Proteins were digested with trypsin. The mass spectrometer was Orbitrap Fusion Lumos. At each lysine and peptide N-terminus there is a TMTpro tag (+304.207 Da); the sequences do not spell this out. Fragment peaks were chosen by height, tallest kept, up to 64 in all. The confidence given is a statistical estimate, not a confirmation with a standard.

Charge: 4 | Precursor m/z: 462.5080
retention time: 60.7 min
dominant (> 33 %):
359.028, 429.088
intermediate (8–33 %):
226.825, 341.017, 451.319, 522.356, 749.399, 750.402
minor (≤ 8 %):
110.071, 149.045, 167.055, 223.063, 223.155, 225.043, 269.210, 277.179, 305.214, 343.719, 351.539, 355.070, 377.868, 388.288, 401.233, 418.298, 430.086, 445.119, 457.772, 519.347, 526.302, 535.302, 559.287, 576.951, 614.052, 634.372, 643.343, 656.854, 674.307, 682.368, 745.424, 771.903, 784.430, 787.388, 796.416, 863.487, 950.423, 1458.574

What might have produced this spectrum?
  TEFNHIDEIIRR: confident, 99%

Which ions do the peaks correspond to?
343.72 -> y5 2+, 401.23 -> y6 2+, 457.77 -> y7 2+, 526.30 -> y8 2+, 656.85 -> y10 2+, 535.30 -> b2, 682.37 -> b3, 796.42 -> b4, 784.43 -> y6-NH3, 750.40 -> b10-NH3 2+, 110.07 -> immonium H, 305.21 -> cleaved tag